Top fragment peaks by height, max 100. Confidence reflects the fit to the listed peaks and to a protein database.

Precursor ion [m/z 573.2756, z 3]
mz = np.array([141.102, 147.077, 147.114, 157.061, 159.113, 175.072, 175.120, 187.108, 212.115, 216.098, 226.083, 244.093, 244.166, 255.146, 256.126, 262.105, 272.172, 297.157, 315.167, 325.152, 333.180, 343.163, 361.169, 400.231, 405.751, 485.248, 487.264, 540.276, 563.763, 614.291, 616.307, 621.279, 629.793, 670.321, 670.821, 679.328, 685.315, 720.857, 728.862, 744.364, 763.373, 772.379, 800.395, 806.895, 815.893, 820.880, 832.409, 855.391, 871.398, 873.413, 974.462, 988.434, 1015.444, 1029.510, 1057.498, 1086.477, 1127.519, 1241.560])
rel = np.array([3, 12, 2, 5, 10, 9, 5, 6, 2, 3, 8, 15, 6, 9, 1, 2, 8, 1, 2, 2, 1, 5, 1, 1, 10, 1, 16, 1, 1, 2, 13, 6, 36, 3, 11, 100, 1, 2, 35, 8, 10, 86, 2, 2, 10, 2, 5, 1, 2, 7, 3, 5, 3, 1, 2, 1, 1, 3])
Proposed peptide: SSSVVNRDEQESQPR 99%
Modifications: none; Formula: C67H112N24O29; Calculated mass: 1716.8027 Da; Precursor mass error: +1.3 ppm; Intensity explained: 88%; Backbone bonds with an ion: 13 of 14; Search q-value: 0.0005; Residues whose order the peaks leave open: N6-R7
Peak assignments:
175.120	y1
272.172	y2
400.231	y3
487.264	y4
616.307	y5
744.364	y6
873.413	y7
988.434	y8
629.793	y10 2+
679.328	y11 2+
728.862	y12 2+
772.379	y13 2+
815.893	y14 2+
175.072	b2
262.105	b3
361.169	b4
974.462	b9
255.146	y2-NH3
855.391	y7-H2O
1127.519	y9-NH3
563.763	y9-H2O 2+
1241.560	y10-NH3
621.279	y10-NH3 2+
670.321	y11-H2O 2+
670.821	y11-NH3 2+
763.373	y13-H2O 2+
806.895	y14-H2O 2+
157.061	b2-H2O
244.093	b3-H2O
343.163	b4-H2O
147.077	a2
333.180	a4
159.113	int SV-CO
187.108	int SV
216.098	int SQ
485.248	int VNRD

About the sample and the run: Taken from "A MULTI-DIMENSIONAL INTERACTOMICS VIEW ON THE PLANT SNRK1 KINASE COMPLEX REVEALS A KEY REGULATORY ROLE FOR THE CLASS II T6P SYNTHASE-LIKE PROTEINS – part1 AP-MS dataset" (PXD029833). The origin of the sample is Arabidopsis thaliana. Protease for the digest: trypsin.